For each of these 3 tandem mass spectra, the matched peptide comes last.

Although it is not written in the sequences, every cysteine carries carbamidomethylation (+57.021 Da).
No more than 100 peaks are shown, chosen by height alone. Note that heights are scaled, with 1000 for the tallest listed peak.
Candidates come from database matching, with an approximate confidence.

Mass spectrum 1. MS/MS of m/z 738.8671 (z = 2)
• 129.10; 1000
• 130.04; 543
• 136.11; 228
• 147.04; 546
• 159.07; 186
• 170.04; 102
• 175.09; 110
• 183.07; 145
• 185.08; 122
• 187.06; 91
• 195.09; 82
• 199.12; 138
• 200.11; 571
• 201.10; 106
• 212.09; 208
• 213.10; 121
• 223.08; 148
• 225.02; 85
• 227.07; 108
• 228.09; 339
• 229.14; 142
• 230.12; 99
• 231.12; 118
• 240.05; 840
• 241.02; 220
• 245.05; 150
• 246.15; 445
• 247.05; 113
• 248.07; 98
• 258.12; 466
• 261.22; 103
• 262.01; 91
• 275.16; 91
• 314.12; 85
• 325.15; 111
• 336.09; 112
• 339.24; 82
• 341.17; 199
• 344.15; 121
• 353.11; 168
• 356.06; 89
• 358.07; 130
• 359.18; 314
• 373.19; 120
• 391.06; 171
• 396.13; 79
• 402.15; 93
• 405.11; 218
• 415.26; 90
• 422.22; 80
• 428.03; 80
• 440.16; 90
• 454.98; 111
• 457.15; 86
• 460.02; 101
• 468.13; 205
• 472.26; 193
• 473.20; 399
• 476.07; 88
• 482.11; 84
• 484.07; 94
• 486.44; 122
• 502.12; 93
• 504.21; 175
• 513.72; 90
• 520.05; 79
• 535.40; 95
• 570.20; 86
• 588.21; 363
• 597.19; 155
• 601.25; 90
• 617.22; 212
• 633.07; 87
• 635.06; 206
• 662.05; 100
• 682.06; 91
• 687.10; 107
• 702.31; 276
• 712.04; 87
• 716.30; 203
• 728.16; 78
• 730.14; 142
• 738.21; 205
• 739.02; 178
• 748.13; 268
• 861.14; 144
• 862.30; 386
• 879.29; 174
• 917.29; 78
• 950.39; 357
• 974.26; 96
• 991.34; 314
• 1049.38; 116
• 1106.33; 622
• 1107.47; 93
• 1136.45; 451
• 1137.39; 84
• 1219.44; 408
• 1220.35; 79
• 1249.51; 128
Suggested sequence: EQLDECTEIIVK
Confidence: firm
Modifications: only the fixed ones; Molecular formula: C62H105N15O24S; Measured neutral mass: 1475.720 Da
Annotated peaks:
129.10  y1-H2O
147.04  y1
228.09  y2-H2O
240.05  b2-H2O
246.15  y2
258.12  b2
341.17  y3-H2O
353.11  b3-H2O
359.18  y3
468.13  b4-H2O
472.26  y4
597.19  b5-H2O
601.25  y5
702.31  y6
862.30  y7
991.34  y8
1106.33  y9
1107.47  y9 isotope
1219.44  y10
1220.35  y10 isotope

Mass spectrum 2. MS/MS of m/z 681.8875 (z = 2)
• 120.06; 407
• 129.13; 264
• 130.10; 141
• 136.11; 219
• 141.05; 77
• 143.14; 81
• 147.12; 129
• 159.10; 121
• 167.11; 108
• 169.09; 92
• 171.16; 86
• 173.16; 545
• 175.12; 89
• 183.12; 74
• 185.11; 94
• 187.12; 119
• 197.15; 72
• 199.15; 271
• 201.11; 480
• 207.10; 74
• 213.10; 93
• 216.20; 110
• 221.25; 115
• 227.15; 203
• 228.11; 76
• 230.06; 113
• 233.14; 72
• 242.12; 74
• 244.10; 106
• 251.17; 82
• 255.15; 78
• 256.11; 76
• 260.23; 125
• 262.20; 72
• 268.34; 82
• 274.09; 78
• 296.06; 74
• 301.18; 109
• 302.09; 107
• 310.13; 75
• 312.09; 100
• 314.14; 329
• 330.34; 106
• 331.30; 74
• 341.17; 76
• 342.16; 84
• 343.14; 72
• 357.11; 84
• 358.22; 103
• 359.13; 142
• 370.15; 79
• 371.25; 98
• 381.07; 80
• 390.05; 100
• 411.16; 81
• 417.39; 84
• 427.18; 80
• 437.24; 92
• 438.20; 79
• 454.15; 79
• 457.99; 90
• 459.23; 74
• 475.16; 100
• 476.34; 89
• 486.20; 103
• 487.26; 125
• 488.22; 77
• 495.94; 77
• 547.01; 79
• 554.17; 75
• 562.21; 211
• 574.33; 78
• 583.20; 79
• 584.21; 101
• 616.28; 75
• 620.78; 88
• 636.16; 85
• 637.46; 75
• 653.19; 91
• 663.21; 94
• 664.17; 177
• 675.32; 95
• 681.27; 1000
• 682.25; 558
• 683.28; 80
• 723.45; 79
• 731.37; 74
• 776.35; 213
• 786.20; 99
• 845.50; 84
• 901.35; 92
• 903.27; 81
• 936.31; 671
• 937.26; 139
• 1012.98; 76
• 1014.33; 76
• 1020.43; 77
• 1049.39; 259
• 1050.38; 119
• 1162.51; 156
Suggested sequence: SILICTISSQLK
Confidence: firm
Modifications: only the fixed ones; Molecular formula: C59H107N15O19S; Measured neutral mass: 1361.760 Da
Annotated peaks:
129.13  y1-H2O
147.12  y1
173.16  a2
183.12  b2-H2O
201.11  b2
242.12  y2-H2O
260.23  y2
296.06  b3-H2O
314.14  b3
370.15  y3-H2O
427.18  b4
475.16  y4
562.21  y5
675.32  y6
776.35  y7
936.31  y8
937.26  y8 isotope
1049.39  y9
1050.38  y9 isotope
1162.51  y10

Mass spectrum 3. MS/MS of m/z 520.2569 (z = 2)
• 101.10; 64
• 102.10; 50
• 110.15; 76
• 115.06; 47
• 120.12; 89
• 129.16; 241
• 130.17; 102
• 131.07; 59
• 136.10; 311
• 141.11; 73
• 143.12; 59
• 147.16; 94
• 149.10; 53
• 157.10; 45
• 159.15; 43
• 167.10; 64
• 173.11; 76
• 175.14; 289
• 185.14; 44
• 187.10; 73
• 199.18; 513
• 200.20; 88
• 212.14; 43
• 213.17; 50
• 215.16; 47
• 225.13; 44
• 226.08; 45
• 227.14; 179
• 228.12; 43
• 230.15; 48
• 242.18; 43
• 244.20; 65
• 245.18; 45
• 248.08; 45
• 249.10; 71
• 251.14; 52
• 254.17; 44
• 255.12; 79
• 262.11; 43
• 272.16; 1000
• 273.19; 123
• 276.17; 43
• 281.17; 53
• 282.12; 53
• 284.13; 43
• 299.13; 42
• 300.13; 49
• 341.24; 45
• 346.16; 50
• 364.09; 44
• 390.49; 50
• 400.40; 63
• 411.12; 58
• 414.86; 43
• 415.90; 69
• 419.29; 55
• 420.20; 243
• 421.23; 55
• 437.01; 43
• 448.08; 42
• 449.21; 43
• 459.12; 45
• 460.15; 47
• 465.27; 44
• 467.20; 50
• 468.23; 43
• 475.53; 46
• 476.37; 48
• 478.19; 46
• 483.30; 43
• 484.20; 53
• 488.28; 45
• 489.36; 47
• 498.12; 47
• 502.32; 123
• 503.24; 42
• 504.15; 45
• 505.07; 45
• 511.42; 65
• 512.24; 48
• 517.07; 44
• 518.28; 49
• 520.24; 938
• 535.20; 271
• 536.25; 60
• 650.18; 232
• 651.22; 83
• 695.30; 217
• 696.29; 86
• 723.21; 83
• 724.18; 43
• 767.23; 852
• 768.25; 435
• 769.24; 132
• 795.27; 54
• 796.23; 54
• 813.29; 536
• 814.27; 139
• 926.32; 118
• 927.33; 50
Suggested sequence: ILYDN(deam)GSTR
Confidence: firm
Modifications: deamidation on N5; Molecular formula: C44H70N12O17; Measured neutral mass: 1038.499 Da
Annotated peaks:
136.10  immonium Y
157.10  y1-H2O
175.14  y1
199.18  a2
227.14  b2
276.17  y2
346.16  y3-NH3
420.20  y4
421.23  y4 isotope
535.20  y5
536.25  y5 isotope
650.18  y6
651.22  y6 isotope
795.27  y7-H2O
813.29  y7
814.27  y7 isotope
926.32  y8
927.33  y8 isotope

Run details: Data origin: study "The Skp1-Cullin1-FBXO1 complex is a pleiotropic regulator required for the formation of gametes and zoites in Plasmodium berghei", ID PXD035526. Organism: Plasmodium berghei anka. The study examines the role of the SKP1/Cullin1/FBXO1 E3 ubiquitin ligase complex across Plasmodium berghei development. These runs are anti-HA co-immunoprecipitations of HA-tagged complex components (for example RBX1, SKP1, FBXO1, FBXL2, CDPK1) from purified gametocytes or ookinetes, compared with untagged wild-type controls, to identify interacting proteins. Fragment tolerance: 0.5 m/z.